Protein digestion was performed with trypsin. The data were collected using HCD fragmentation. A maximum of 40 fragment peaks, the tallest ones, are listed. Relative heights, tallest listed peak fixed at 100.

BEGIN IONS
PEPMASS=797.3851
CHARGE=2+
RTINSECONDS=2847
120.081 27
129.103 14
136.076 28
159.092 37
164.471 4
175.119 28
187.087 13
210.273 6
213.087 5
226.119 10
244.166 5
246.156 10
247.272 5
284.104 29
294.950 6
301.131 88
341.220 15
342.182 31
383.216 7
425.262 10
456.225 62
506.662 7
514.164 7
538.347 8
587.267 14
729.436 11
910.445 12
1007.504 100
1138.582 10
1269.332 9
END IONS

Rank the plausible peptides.
[Acetyl]-LWNMPENNGLHAR [confident]

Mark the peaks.
ion	m/z
y9	1007.504
int. WN	301.131
b3	456.225
imm W	159.092
b2	342.182
y1	175.119
b4	587.267
y8	910.445
y2	246.156
y3	383.216

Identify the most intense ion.
That's y9 at m/z 1007.504, in other words the last 9 residues (PENNGLHAR), charge 1+.